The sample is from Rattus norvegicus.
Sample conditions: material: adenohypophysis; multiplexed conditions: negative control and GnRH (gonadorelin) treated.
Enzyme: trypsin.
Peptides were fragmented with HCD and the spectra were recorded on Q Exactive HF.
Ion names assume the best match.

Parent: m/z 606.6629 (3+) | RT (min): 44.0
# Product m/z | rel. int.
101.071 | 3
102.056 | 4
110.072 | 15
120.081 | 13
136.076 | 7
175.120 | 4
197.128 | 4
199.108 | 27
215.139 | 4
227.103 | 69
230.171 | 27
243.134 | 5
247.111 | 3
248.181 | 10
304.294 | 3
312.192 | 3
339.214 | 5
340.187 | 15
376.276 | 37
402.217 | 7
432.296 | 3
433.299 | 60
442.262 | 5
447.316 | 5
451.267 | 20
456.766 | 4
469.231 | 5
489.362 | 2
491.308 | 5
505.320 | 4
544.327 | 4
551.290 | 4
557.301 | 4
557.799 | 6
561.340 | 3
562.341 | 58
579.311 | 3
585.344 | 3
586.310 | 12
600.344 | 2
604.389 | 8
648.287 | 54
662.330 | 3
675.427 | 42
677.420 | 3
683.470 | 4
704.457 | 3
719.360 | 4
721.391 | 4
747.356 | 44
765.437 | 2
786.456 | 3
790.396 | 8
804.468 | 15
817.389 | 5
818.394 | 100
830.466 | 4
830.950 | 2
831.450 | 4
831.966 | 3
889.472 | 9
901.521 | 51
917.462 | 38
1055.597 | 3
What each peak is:
- y1 +K[TMT6plex], 376.276
- y2 +G, 433.299
- y3 +E, 562.341
- y4 +I, 675.427
- y5 +E, 804.468
- y6 +P, 901.521
- y6^2+, 451.267
- b2 +[TMT6plex]-GD, 402.217
- b4 +MD, 648.287
- b5 +V, 747.356
- b6 +A, 818.394
- b7 +V, 917.462
- y3-H2O, 544.327
- y5-H2O, 786.456
- y6-H2O^2+, 442.262
- a5, 719.360
- a6, 790.396
- a7, 889.472
- int VP, 197.128
- int PE-CO, 199.108
- int EI-CO, 215.139
- int PE, 227.103
- int EI, 243.134
- int PEI, 340.187
- int PEIE, 469.231
- E immonium, 102.056
- tag ion, 230.171
Best candidate: [TMT6plex]-GDMDVAVPEIEGK[TMT6plex]
Estimated probability: 99%
Mods: a TMT 6/10/11-plex tag on the N-terminus and a TMT 6/10/11-plex tag on K13
Error: +1.2 ppm
Bond coverage: 10 of 12
From protein: AHNAK nucleoprotein (Ahnak, A0ABK0LFP9)
Position in protein: 1234-1246
Protein's organism: Rattus norvegicus
Observed mass: 1816.967 Da
Stretches of unproven order: G1-D2, M3-D4